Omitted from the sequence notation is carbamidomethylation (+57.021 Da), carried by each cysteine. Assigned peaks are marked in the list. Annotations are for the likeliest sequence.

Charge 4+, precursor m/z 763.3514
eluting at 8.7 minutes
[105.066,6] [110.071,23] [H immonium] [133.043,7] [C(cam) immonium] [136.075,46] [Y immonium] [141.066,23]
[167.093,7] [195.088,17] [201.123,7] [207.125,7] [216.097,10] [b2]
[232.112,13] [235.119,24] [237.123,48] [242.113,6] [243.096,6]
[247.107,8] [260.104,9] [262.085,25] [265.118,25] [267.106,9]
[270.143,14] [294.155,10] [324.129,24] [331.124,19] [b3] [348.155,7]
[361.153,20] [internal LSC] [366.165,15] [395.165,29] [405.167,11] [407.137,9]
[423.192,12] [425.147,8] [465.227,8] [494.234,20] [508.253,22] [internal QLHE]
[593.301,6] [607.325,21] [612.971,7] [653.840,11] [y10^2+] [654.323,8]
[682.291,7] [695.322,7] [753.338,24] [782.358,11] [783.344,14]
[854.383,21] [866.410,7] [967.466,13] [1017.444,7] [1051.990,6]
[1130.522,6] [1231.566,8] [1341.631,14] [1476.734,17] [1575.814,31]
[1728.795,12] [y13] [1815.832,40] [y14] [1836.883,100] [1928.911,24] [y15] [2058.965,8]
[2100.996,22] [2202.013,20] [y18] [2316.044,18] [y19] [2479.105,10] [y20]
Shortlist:
* SQDIQYNGSELSCFDRPQLHEYAHR, very likely
Theoretical neutral mass: 3049.3737 Da; Precursor error: +0.9 ppm; Cleavages seen: 9 of 24; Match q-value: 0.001; Measured neutral mass: 3049.376 Da; Order not shown by the fragments: S1-Q2, I4-Q5, G8-E10, C13-D15, R16-R25

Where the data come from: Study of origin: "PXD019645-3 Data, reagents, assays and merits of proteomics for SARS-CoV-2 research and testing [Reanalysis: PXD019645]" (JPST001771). Sample details: material: cells. Proteolysis: trypsin. Source instrument: Orbitrap Fusion Lumos.